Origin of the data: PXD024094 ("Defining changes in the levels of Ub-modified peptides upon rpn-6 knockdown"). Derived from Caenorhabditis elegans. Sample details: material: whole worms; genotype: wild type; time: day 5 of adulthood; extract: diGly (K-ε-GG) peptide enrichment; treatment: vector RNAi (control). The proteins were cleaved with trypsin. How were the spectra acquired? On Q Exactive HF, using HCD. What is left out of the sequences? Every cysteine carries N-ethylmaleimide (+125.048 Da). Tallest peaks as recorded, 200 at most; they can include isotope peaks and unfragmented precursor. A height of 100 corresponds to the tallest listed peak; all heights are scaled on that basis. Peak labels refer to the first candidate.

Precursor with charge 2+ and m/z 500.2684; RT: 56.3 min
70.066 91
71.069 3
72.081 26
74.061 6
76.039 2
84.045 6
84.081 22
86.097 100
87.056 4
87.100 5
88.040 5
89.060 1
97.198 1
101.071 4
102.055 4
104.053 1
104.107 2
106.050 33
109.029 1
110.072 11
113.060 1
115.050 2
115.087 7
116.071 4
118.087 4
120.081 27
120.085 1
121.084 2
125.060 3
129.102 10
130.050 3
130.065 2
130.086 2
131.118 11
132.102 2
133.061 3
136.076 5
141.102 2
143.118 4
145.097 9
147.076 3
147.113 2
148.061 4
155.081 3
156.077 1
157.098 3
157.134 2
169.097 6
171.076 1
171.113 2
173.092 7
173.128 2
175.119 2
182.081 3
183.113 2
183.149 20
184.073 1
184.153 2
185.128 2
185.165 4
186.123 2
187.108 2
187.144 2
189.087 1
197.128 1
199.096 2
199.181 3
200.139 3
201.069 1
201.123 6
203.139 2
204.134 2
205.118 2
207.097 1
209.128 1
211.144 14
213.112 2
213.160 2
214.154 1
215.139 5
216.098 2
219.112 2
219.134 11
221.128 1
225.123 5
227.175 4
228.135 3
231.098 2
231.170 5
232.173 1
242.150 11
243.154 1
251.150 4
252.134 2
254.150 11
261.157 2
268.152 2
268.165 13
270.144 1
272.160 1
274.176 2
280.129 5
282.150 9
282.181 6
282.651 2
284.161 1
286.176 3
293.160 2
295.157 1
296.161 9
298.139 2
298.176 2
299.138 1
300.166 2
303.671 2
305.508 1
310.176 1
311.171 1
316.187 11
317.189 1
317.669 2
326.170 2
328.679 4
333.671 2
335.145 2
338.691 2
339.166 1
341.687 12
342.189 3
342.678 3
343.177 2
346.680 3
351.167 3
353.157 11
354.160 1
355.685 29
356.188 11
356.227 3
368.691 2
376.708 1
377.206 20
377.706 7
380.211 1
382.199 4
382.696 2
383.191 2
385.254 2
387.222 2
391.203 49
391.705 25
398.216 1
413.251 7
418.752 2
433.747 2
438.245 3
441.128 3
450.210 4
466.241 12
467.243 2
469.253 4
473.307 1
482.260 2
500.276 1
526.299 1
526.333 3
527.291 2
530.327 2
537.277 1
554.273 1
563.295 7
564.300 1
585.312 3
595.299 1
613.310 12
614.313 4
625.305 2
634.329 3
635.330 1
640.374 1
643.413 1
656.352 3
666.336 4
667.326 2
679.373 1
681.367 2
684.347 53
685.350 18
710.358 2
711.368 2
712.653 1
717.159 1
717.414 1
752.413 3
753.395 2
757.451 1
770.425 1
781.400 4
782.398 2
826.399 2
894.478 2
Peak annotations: 106.050: y1, 219.134: y2, 316.187: y3, 387.222: y4, 216.098: b2, 353.157: b3, 466.241: b4, 613.310: b5, 684.347: b6, 342.678: b6^2, 781.400: b7, 391.203: b7^2, 894.478: b8, 88.040: y1-H2O, 201.123: y2-H2O, 298.176: y3-H2O, 335.145: b3-H2O, 595.299: b5-H2O, 666.336: b6-H2O, 667.326: b6-NH3, 333.671: b6-H2O^2, 382.199: b7-H2O^2, 438.245: a4, 585.312: a5, 656.352: a6, 141.102: int. AP-CO, 169.097: int. AP, 183.149: int. PI-CO, 211.144: int. PI, 219.112: int. FA, 251.150: int. HL, 282.181: int. API, 398.216: int. HLF, 469.253: int. HLFA, 70.066: imm. P, 84.045: imm. Q-NH3, 86.097: imm. L/I, 101.071: imm. Q, 110.072: imm. H, 120.081: imm. F, 71.069: imm. P isotope, 87.100: imm. L/I isotope, 121.084: imm. F isotope, 184.153: int. PI-CO isotope, 317.189: y3 isotope, 343.177: b6^2 isotope, 354.160: b3 isotope, 391.705: b7^2 isotope, 467.243: b4 isotope, 614.313: b5 isotope, 685.350: b6 isotope, 782.398: b7 isotope
Rank 1: SQHLFAPIS [0.98]
Chemical formula: C46H70N12O13
Precursor error: +3.7 ppm
Backbone bonds with an ion: 7 of 8
Source protein: Vitellogenin-6 (vit-6, P18948)
Position in protein: 269-277
Protein's organism: Caenorhabditis elegans
Order not fixed by the main ion series: S1-Q2